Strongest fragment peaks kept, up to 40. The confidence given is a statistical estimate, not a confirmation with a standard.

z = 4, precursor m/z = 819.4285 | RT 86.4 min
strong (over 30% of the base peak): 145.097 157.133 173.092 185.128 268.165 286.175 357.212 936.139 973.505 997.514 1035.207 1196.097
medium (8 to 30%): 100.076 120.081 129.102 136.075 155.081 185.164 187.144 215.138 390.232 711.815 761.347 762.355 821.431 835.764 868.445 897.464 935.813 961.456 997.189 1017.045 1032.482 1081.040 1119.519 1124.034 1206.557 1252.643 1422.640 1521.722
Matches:
* ATLALDSVLTEEGKLLVVSESSAAQEQDKDK 99%
Mods: none; Elemental formula: C139H236N36O54; Precursor error: +0.7 ppm; Cleavages seen: 17 of 30; Protein: A-kinase anchor protein 13 (AKAP13, Q12802); Residues: 900-930; Protein's organism: Homo sapiens; Observed mass: 3273.685 Da
Fragment assignments:
* 268.165 = b3-H2O
* 936.139 = y26^3+ isotope
* 973.505 = y27^3+
* 173.092 = b2
* 357.212 = b4
* 286.175 = b3
* 145.097 = a2
* 185.128 = internal LA
* 1196.097 = y22^2+
* 157.133 = internal LA-CO
* 1252.643 = y23^2+
* 961.456 = y8
* 935.813 = y26^3+
* 997.189 = y28^3+
* 187.144 = internal TL-CO
* 897.464 = y25^3+
* 1422.640 = y13
* 1206.557 = y11
* 762.355 = y6
* 129.102 = y1-H2O
* 1119.519 = y10
* 1032.482 = y9
* 215.138 = internal TL
* 155.081 = b2-H2O
* 868.445 = y24^3+
* 390.232 = y3
* 1521.722 = y14
* 1081.040 = y20^2+
* 711.815 = y13^2+
* 761.347 = y14^2+

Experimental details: Species: Homo sapiens. Sample details: extract: whole proteome; method: triplex SILAC (light/medium/heavy), basic reversed-phase fractionation, Q Exactive; silac mix: light lenalidomide 1 uM, medium lenalidomide 10 uM, heavy DMSO; fraction: 08. The digestion used trypsin. MS/MS fragmentation: HCD.